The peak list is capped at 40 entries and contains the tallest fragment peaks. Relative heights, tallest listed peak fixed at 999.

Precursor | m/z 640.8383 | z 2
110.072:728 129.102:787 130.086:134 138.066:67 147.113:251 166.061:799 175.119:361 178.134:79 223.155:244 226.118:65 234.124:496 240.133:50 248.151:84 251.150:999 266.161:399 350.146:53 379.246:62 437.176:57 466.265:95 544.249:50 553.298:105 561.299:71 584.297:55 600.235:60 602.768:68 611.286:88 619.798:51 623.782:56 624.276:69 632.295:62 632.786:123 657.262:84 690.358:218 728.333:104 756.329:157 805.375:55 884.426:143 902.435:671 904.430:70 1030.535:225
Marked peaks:
147.113  y1 +K
466.265  y4 +YGV
553.298  y5 +S
690.358  y6 +H
805.375  y7 +D
902.435  y8 +P
1030.535  y9 +K
584.297  y10++ +H
251.150  b2 +IH
379.246  b3 +K
129.102  y1-H2O
130.086  y1-NH3
884.426  y8-H2O
223.155  a2
266.161  int HK
350.146  int PDH
437.176  int PDHS
657.262  int PDHSYG
110.072  immonium H
First choice: IHKPDHSYGVK [almost certain, 99%]
PTMs: none | Molecular formula: C58H89N17O16 | Calculated monoisotopic mass: 1279.6673 Da | Matched intensity: 64% | Bond coverage: 8 of 10 | From protein: Collagen alpha-6(VI) chain (COL6A6, A6NMZ7) | Protein positions: 2147-2157 | Species: Homo sapiens | Observed mass: 1279.662 Da | Residues whose order the peaks leave open: Y8-V10

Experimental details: Sample: Homo sapiens. Sample details: material: lung tissue; clinical group: adjacent non-tumor lung; method: label-free LC-MS/MS, Q Exactive, basic reversed-phase fractionation; fraction: bRPLC fraction 07. Cleavage enzyme: trypsin. The peptide ions were fragmented by HCD.